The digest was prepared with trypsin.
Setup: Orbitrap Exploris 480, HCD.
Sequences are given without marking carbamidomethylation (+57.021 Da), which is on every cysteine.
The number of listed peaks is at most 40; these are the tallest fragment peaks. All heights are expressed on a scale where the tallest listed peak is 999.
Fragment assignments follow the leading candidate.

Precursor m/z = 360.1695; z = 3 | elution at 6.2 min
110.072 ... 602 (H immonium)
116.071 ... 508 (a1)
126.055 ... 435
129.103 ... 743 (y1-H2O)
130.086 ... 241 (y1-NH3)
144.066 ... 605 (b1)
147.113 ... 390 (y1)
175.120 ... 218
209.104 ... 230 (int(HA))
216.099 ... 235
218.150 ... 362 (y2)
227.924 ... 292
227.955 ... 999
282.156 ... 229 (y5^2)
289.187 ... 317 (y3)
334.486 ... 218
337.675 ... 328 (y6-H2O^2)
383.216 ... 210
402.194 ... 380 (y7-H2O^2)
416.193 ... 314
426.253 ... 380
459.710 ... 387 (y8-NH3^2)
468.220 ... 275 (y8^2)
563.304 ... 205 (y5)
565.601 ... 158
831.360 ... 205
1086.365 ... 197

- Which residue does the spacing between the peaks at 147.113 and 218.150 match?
  Difference 71.037, in line with alanine (A) (residue mass 71.037).

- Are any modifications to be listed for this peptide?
  Yes, the following: acetylation on the N-terminus.

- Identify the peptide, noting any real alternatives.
  [Acetyl]-TNEEHHAAK
Match probability: 99%

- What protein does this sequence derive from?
  ATP-dependent 6-phosphofructokinase (GW7_07004, G5BWB9, Heterocephalus glaber), residues 58 to 66; number of other genes with the same peptide: 1.